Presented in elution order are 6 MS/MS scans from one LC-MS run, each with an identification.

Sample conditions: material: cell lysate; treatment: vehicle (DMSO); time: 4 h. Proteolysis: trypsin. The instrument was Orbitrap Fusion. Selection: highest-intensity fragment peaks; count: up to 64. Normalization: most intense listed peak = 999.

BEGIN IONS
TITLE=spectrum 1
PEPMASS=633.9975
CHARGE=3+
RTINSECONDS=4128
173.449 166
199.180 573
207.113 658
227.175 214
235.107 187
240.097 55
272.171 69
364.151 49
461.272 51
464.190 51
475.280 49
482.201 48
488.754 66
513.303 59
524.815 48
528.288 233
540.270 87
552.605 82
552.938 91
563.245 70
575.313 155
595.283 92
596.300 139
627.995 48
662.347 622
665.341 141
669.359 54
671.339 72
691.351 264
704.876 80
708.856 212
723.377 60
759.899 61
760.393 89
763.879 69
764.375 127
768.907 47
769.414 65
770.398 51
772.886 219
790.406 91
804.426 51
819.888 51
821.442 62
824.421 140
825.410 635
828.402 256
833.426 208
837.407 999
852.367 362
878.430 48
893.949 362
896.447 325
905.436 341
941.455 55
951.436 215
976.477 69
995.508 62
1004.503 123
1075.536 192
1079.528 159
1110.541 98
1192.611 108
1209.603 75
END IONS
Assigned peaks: y14 2+ (837.407), a2 (199.180), y15 2+ (893.949), y7 (852.367), y6 (691.351), y14-H2O 2+ (828.402), y5 (528.288), y13 2+ (772.886), y8 (951.436), b2 (227.175), y12 2+ (708.856), y9 (1079.528), y11 2+ (665.341), y15 3+ (596.300), y13-NH3 2+ (764.375), y10 (1192.611), y9 2+ (540.270), y13-H2O 2+ (763.879), y2 (272.171), b7-NH3 (804.426), b8 2+ (475.280), prec-H2O 3+ (627.995), b9 2+ (524.815), internal EQSH (482.201)
ID: LLEQSHLKVC[+58.0055]YGAQPR
How sure: very likely
Protein: Sugar phosphate isomerase/epimerase (ABID13_002833, A0A3E2VS48) | Observed mass: 1898.971 Da
Probably co-isolated: SFEQAKVDVAYSNTNVK, 3+, precursor 633.99. Ions: b2 (235.107), b3 (364.151), y4 (461.272), b5 (563.245), y5 (575.313), y6 (662.347), b7 (790.406), y7 (825.410), y8 (896.447), b8 (905.436), b9 (1004.503), b10 (1075.536), y10 (1110.541), y11 (1209.603)

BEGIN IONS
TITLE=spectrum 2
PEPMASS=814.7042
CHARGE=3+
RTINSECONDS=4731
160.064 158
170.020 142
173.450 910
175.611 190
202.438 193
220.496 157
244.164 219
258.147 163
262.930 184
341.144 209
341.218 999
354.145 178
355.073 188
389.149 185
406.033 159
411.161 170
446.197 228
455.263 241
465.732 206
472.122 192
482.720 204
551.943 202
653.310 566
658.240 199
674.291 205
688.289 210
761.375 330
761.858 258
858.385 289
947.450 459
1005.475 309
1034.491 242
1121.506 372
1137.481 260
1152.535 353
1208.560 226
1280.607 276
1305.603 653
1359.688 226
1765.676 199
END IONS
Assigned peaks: y3 (341.218), y13 (1305.603), y13 2+ (653.310), y9 (947.450), y11 (1121.506), b8-H2O (858.385), b10 (1137.481), y10 (1034.491), y4 (455.263), y12 (1208.560), y2 (244.164), b6-H2O (674.291), b3-NH3 (354.145), b4-NH3 (411.161)
ID: QNQGYTPSFNPSSSGSQGYNPPK
How sure: very likely
Elemental formula: C105H152N30O38 | Precursor mass error: +1.0 ppm | Protein: Cell division protein FtsZ (ftsZ, A0A3E2VF26) | Observed mass: 2441.091 Da

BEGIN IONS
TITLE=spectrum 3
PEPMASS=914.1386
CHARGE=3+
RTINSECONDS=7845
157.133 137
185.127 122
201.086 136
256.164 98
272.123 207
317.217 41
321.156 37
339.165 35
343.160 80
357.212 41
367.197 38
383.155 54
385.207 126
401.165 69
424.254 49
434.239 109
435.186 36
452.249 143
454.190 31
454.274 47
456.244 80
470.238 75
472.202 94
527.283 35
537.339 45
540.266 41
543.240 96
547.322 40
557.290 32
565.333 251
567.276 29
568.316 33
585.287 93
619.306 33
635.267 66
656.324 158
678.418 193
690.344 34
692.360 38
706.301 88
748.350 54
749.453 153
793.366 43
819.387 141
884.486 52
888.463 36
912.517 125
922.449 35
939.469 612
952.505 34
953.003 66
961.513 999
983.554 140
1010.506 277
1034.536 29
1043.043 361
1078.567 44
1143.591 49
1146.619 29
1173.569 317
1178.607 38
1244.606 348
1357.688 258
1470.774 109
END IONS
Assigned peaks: y18 2+ (961.513), y8 (939.469), y19 2+ (1043.043), y11 (1244.606), y10 (1173.569), y9 (1010.506), y12 (1357.688), internal PGPSLI (565.333), internal AEA (272.123), b7 (656.324), internal PGPSL (452.249), b8 (819.387), a2 (157.133), internal AE (201.086), b4 (385.207), b2 (185.127), y13 (1470.774), b3 (256.164), b6 (585.287), b5 (456.244), y8 2+ (470.238), internal AEAE (401.165), y18-NH3 2+ (953.003), y4 (454.274), y20 2+ (1078.567), a4 (357.212), y3 (317.217), y22 2+ (1178.607), b4-H2O (367.197), internal AEAY (435.186), y8-NH3 (922.449), internal PGPS (339.165), y18-H2O 2+ (952.505), y5 (568.316), a6 (557.290), y19-NH3 2+ (1034.536), b6-H2O (567.276)
ID: AIAEAEAYPGPSLIIAYAPC[+58.0055]INHGIK
How sure: very likely
Observed mass: 2739.394 Da

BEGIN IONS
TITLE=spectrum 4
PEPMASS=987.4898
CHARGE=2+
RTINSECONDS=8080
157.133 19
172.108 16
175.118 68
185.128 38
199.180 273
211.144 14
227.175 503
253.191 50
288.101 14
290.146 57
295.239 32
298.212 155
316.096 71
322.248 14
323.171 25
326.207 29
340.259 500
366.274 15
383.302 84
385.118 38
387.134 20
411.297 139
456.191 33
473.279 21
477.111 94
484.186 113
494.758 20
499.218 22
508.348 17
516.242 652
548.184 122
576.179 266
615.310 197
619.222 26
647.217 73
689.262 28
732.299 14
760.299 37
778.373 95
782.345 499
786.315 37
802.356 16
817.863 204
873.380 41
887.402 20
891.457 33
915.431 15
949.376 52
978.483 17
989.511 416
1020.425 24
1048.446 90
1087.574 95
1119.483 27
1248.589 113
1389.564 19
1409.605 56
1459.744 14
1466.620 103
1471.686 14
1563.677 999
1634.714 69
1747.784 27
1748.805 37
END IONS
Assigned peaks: y13 (1563.677), y4 (516.242), b2 (227.175), b3 (340.259), y13 2+ (782.345), a2 (199.180), internal PGC[+58.0055]C[+58.0055]V (576.179), y14 2+ (817.863), y5 (615.310), internal ILA (298.212), b4 (411.297), y10 (1248.589), y12 (1466.620), y9 (1087.574), y6 (778.373), internal PGC[+58.0055]C[+58.0055] (477.111), a4 (383.302), internal PGC[+58.0055] (316.096), y14 (1634.714), y1 (175.118), y2 (290.146), y11 (1409.605), internal LA (185.128), y7 (891.457), y15 (1747.784), y4-NH3 (499.218), internal VPLY (473.279), b8 (887.402), internal APGC[+58.0055] (387.134), y8 2+ (494.758), internal LA-CO (157.133), b5 (508.348), prec-H2O 2+ (978.483), internal PL (211.144), b3-H2O (322.248)
ID: LILAPGC[+58.0055]C[+58.0055]VPLYVPEDR
How sure: very likely
Observed mass: 1972.965 Da

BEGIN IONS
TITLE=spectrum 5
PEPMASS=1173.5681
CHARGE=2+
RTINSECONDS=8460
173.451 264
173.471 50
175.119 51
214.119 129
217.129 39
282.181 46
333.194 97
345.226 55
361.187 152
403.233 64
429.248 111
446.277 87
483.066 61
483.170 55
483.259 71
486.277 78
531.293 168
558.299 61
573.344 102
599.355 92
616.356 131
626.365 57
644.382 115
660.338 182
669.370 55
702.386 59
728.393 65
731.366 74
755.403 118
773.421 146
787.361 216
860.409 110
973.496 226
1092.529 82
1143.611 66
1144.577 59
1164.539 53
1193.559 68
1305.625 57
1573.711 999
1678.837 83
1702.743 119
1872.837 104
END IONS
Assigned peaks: y15 (1573.711), y9 (973.496), y15 2+ (787.361), b6 (531.293), b4 (361.187), b8 (773.421), b3 (214.119), y16 (1702.743), b8-H2O (755.403), b7 (644.382), y8 (860.409), y18 (1872.837), a4 (333.194), y7 (731.366), y11 (1143.611), internal AAFL (403.233), b7-H2O (626.365), y3 (345.226), y1 (175.119)
ID: AAAFLGLEPGDC[+58.0055]AVIEDAEAGIR
How sure: very likely
Protein: Beta-phosphoglucomutase (pgmB, C0CX73) | Observed mass: 2345.122 Da

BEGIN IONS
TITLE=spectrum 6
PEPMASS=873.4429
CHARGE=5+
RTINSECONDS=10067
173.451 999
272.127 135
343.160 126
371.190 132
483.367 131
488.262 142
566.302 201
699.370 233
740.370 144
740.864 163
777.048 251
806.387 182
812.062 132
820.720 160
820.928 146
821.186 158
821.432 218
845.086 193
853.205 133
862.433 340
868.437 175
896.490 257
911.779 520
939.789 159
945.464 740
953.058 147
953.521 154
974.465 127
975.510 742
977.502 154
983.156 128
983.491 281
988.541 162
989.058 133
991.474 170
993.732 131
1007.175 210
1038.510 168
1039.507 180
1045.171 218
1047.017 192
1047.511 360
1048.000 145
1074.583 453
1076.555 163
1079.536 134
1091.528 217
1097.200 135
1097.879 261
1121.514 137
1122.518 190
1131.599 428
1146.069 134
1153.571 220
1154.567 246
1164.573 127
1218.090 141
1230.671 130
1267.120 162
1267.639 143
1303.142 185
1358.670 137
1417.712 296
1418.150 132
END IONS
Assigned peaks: b8 (975.510), y25 3+ (945.464), y24 3+ (911.779), b9 (1074.583), b10 (1131.599), y18 2+ isotope (1047.511), b7 (862.433), y25 2+ (1417.712), y26 3+ isotope (983.491), b6 (699.370), y20 2+ (1153.571), y28 3+ (1045.171), b10 2+ (566.302), y22 3+ (845.086), y18 2+ (1047.017), y9 isotope (1122.518), y15 2+ (868.437), y18-NH3 2+ (1038.510), y22 2+ (1267.120), b8 2+ (488.262), y24-NH3 2+ (1358.670), y9 (1121.514), y30 3+ (1097.200), y21 3+ (812.062), internal VGVD (371.190), b11 (1230.671), y26 3+ (983.156), internal VNE (343.160)
ID: KVNEDIYLVGVDALTEAVQNVLEDKQTGTVFNDHFSQAR
How sure: very likely
Elemental formula: C191H300N52O65 | Precursor mass error: +0.3 ppm | Protein: D-galactose/methyl-galactoside binding periplasmic protein MglB (ABID13_000051, A0A3E2VFC3) | Observed mass: 4362.178 Da